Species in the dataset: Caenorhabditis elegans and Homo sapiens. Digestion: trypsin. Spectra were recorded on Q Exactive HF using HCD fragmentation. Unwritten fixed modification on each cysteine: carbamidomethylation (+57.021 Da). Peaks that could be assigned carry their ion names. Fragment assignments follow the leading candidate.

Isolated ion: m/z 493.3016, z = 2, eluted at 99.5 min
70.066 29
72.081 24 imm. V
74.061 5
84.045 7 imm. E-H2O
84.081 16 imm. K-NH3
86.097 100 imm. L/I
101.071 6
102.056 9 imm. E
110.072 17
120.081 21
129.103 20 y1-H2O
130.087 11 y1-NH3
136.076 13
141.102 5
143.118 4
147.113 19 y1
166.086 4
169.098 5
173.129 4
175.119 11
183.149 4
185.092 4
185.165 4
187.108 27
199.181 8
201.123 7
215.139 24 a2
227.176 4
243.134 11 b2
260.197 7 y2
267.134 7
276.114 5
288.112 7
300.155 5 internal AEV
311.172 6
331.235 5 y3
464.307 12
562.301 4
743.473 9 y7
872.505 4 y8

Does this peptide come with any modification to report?
No modification to report.

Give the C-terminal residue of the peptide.
Lysine [K].

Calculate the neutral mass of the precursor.
984.589 Da; that is (m/z − 1.00728) times 2.

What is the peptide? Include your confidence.
LEAEVLALK, probability 0.98

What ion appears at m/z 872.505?
m/z 872.505, ion y8, the last 8 residues (EAEVLALK), charge 1+.

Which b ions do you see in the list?
b2.

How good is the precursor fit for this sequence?
Expected m/z 493.3001; deviation +3.1 ppm.